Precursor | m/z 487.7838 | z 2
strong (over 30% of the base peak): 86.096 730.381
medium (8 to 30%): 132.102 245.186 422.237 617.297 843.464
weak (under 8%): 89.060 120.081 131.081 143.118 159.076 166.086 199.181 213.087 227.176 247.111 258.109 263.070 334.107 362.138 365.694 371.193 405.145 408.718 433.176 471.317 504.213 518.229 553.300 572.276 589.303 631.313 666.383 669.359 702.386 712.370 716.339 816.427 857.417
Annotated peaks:
m/z 132.102: y1+ +I
m/z 245.186: y2+ +L
m/z 247.111: b2+ +VM[Oxidation]
m/z 362.138: b3+ +D
m/z 433.176: b4+ +A
m/z 504.213: b5+ +A
m/z 617.297: b6+ +L
m/z 730.381: b7+ +L
m/z 843.464: b8+ +L
m/z 227.176: y2-H2O+
m/z 553.300: b6-CH4SO+
m/z 666.383: b7-CH4SO+
m/z 712.370: b7-H2O+
m/z 589.303: a6+
m/z 702.386: a7+
m/z 258.109: internal DAA
m/z 263.070: internal M[Oxidation]D
m/z 334.107: internal M[Oxidation]DA
m/z 371.193: internal DAAL
m/z 405.145: internal M[Oxidation]DAA
m/z 86.096: Imm-L/I
Call: VM[Oxidation]DAALLLI, probability 98%
Modifications: oxidation on M2
Chemical formula: C44H79N9O13S
Calculated mass: 973.5518 Da
Intensity explained: 76%
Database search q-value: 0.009
Measured neutral mass: 973.553 Da

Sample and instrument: The biological material was derived from Homo sapiens. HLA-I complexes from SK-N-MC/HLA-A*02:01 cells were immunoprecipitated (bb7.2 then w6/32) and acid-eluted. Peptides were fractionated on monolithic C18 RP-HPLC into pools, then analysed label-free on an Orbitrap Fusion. Sample details: run type: fraction series; strain: SK-N-MC expressing HLA-A*02:01; material: cells; health: Ewing sarcoma; treatment: interferon gamma; dose: 100 IU/mL; time: 24 h; extract: HLA class I peptides (bb7.2 immunoprecipitation); fraction: 4. No protease was added before measurement. Instrument: Orbitrap Fusion (fragmentation by HCD).